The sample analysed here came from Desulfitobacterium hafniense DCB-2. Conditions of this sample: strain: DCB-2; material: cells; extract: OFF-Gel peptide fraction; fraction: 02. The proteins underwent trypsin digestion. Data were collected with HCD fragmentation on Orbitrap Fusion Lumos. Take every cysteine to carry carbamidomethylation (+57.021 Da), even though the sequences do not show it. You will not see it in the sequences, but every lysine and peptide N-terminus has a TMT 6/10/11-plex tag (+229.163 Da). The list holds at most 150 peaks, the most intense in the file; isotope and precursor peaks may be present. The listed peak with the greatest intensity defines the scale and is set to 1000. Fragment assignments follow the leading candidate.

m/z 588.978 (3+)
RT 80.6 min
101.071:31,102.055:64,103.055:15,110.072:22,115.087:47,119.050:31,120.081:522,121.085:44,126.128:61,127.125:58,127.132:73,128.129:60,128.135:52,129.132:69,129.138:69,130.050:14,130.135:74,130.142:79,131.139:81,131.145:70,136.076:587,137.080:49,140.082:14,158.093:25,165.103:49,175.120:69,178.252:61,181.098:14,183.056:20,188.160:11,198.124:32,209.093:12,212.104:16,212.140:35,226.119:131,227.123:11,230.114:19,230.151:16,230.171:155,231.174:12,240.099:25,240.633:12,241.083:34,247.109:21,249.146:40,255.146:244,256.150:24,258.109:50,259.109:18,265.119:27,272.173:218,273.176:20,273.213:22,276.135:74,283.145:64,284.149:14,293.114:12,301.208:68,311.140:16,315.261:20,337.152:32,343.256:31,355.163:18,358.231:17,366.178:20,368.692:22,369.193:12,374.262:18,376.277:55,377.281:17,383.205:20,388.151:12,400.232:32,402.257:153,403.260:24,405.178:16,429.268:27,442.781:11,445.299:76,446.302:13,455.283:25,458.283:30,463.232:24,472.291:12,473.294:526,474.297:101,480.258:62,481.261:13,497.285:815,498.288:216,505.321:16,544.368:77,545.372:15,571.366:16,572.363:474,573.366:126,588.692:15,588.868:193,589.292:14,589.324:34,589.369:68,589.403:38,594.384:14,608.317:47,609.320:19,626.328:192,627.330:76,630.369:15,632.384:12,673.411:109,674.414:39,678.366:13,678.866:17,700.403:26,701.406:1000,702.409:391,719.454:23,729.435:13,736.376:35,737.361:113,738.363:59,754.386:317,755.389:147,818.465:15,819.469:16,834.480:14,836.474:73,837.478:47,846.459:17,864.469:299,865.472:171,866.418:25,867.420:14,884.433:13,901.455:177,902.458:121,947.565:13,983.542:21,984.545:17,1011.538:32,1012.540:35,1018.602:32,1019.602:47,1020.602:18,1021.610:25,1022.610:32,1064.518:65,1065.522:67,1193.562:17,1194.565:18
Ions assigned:
101.07 → imm(Q)
102.06 → imm(E)
120.08 → imm(F)
121.09 → imm(F) isotope
126.13 → reporter ion
127.13 → reporter ion
127.13 → reporter ion
128.13 → reporter ion
128.14 → reporter ion
129.13 → reporter ion
129.14 → reporter ion
130.14 → reporter ion
130.14 → reporter ion
131.14 → reporter ion
131.15 → reporter ion
136.08 → imm(Y)
137.08 → imm(Y) isotope
158.09 → y1-NH3
175.12 → y1
198.12 → internal PQ-CO
226.12 → internal PQ
227.12 → internal PQ isotope
230.11 → internal QE-CO
230.17 → whole tag
231.17 → whole tag isotope
240.10 → internal QE-H2O
240.63 → y4-NH3^2+
249.15 → y4^2+
255.15 → y2-NH3
256.15 → y2-NH3 isotope
258.11 → internal QE
265.12 → internal EY-CO
272.17 → y2
273.18 → y2 isotope
273.21 → a1
276.14 → internal FQ
283.15 → internal YF-CO
284.15 → internal YF-CO isotope
293.11 → internal EY
301.21 → b1
311.14 → internal YF
337.15 → internal QEP-H2O
355.16 → internal QEP
368.69 → y6-H2O^2+
369.19 → y6-H2O^2+ isotope
374.26 → a2
383.21 → y3-NH3
400.23 → y3
402.26 → b2
403.26 → b2 isotope
405.18 → internal FQE
445.30 → a3
446.30 → a3 isotope
455.28 → b3-H2O
473.29 → b3
474.30 → b3 isotope
480.26 → y4-NH3
481.26 → y4-NH3 isotope
497.29 → y4
498.29 → y4 isotope
544.37 → a4
545.37 → a4 isotope
572.36 → b4
573.37 → b4 isotope
608.32 → y5-H2O
609.32 → y5-H2O isotope
626.33 → y5
627.33 → y5 isotope
673.41 → a5
674.41 → a5 isotope
701.41 → b5
702.41 → b5 isotope
736.38 → y6-H2O
737.36 → y6-NH3
738.36 → y6-NH3 isotope
754.39 → y6
755.39 → y6 isotope
836.47 → a6
837.48 → a6 isotope
846.46 → b6-H2O
864.47 → b6
865.47 → b6 isotope
884.43 → y7-NH3
901.46 → y7
902.46 → y7 isotope
983.54 → a7
984.55 → a7 isotope
1011.54 → b7
1012.54 → b7 isotope
1064.52 → y8
1065.52 → y8 isotope
1193.56 → y9
1194.57 → y9 isotope
Likeliest peptide: ATAVEYFQEPQPR
Conf.: 99%
Other candidates: -
Calculated monoisotopic mass: 1763.9045 Da; Matched intensity: 87%; Bonds covered: 12 of 12; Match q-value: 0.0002; From protein: Radical SAM domain protein (Dhaf_4724, B8FYW7)